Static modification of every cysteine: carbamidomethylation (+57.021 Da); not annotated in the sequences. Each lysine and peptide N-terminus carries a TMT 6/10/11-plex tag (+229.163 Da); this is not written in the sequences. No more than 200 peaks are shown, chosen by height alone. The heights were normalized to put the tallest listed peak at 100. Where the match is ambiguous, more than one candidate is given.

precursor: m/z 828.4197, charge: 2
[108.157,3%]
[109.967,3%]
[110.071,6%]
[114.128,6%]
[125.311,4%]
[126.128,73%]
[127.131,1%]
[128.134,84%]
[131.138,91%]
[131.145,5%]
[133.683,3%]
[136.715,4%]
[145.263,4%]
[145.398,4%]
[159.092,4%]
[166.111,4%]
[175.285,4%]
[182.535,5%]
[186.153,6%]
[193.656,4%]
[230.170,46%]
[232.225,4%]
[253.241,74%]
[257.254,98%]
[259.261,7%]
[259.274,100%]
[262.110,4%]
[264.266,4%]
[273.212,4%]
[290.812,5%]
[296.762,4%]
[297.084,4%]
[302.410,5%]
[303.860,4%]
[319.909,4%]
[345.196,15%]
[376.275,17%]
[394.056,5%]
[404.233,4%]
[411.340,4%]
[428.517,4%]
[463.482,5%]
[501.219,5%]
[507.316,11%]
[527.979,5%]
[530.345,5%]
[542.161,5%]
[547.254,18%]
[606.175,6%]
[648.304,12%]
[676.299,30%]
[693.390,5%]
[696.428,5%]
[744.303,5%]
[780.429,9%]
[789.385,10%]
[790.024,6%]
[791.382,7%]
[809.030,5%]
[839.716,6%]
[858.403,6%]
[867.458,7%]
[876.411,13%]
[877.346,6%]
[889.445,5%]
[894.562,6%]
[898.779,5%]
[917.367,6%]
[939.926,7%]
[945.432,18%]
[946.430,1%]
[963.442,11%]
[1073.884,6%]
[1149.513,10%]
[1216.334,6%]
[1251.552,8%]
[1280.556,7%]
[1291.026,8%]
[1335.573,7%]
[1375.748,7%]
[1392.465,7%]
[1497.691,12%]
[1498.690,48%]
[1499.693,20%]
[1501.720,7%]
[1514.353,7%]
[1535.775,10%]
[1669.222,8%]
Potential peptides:
  DSDELSSWMK [high]
Modifications: only the fixed ones
Error: -1.8 ppm
Cleavages seen: 8 of 9
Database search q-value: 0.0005
Observed mass: 1654.825 Da
Stretches of unproven order: S2-D3
Fragment assignments: 376.275: y1+ +K, 507.316: y2+ +M, 693.390: y3+ +W, 780.429: y4+ +S, 867.458: y5+ +S, 345.196: b1+ +D, 547.254: b3+ +SD, 676.299: b4+ +E, 789.385: b5+ +L, 876.411: b6+ +S, 963.442: b7+ +S, 1149.513: b8+ +W, 1280.556: b9+ +M, 858.403: b6-H2O+, 945.432: b7-H2O+, 404.233: a2+, 648.304: a4+, 159.092: Imm-W, 230.170: cleaved tag, 126.128: reporter, 127.131: reporter, 128.134: reporter, 131.138: reporter, 131.145: reporter, 946.430: b7-H2O+ 13C

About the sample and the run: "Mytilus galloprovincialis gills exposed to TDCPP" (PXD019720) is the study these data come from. The specimen is from Mytilus galloprovincialis. Recorded for this sample: run type: fraction series; material: gills; mixed conditions: control, solvent control (acetone) and TDCPP 10 µg/L at 7 and 28 days; extract: high pH reversed-phase peptide fraction; fraction: fraction 4. enzyme=trypsin. Recorded on LTQ Orbitrap Elite.